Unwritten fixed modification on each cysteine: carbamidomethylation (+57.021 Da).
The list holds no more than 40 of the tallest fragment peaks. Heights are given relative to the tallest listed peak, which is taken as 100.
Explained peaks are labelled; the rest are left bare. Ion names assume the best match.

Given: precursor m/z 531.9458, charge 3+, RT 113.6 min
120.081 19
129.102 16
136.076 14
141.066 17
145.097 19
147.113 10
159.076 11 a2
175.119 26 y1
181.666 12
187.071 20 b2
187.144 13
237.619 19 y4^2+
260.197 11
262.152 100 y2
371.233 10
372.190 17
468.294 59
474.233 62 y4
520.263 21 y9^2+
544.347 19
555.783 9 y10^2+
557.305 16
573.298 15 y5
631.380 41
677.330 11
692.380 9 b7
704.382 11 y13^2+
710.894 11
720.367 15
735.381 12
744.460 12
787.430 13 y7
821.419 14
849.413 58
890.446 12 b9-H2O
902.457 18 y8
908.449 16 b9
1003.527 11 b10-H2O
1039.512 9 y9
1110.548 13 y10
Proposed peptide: ADALLAHDTLVPDSR 0.99
Modified residues: none
Formula: C68H112N20O24
Explained intensity: 48%
Bonds covered: 10 of 14
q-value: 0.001
Protein match: ESX-3 secretion system ATPase EccB3 (eccB3, P9WNR3)
Taxon: Mycobacterium tuberculosis
Measured neutral mass: 1592.816 Da

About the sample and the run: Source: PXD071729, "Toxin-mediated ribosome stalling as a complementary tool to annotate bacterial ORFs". The specimen is from Mycobacterium tuberculosis H37Rv. Proteins were digested with trypsin. Measurements were performed with Orbitrap Eclipse as the instrument.